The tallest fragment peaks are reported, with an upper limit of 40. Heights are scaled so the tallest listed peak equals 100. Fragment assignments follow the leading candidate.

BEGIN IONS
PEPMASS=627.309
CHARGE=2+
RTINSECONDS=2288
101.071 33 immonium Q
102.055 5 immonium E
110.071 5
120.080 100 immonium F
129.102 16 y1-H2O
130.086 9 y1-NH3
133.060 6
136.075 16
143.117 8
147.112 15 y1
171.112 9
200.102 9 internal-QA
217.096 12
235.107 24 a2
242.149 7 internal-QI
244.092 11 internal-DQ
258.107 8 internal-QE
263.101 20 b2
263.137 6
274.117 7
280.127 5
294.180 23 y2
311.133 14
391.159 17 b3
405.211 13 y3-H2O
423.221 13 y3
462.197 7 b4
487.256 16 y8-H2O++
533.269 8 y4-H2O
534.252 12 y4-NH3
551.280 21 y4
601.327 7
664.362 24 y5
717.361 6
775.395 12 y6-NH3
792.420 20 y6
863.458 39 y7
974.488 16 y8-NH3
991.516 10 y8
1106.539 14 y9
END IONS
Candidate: FDQAQIQEFK (prob. 0.99)
Elemental formula: C57H84N14O18; Calculated mass: 1252.6088 Da; Share of listed intensity explained: 84%; Cleavages seen: 9 of 9; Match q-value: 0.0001; Peptide ends: one end was not made by the enzyme; Order not fixed by the main ion series: none

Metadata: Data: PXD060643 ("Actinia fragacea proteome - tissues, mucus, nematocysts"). Organism of origin: Actinia fragacea. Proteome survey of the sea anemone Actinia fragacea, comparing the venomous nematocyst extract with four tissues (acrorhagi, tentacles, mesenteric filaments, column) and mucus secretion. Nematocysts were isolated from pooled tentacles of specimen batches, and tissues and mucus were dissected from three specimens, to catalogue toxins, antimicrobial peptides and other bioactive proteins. Sample details: extract: SDT buffer protein extract, trypsin digest. Digested with trypsin. For these measurements the instrument was Q Exactive HF and fragmentation was done by HCD.